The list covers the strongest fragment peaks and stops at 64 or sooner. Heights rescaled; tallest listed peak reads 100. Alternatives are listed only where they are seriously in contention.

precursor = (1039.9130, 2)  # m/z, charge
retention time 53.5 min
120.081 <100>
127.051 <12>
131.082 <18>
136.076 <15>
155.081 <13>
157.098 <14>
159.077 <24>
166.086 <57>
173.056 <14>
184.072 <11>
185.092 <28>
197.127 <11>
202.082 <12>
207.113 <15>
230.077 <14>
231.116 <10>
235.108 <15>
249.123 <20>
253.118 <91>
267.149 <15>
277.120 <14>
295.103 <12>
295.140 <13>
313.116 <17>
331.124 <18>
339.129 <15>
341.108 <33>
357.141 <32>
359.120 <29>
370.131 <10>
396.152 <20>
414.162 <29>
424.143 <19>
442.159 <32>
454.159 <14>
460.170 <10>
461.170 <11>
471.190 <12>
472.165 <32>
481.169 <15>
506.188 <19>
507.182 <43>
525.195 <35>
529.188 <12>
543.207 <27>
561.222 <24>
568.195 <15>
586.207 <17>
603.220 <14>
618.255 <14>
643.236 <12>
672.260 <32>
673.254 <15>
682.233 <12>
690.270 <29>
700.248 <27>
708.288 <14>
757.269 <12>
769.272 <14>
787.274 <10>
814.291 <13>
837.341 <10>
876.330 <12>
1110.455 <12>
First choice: EGGDTTFFGGPSGDDGGNSASF, 0.90
Modified residues: none | Chemical formula: C87H119N23O37 | Calculated monoisotopic mass: 2077.8137 Da | Precursor neutral mass: 2077.811 Da | Cleavage: one end was not made by the enzyme | Residues the ladder does not order: E1-D4, F8-G10, P11-A20
Marked peaks:
166.086 → y1
253.118 → y2
1110.455 → y12
359.120 → b4
460.170 → b5
561.222 → b6
708.288 → b7
235.108 → y2-18
341.108 → b4-18
442.159 → b5-18
543.207 → b6-18
690.270 → b7-18
837.341 → b8-18
159.077 → a2
230.077 → internal GGD
357.141 → internal PSGD
529.188 → internal PSGDDG
120.081 → Imm-F

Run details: Sample details: material: conidial surface peptides (trypsin shaving); medium: potato dextrose agar. The proteins underwent trypsin digestion. For these measurements the instrument was Q Exactive HF.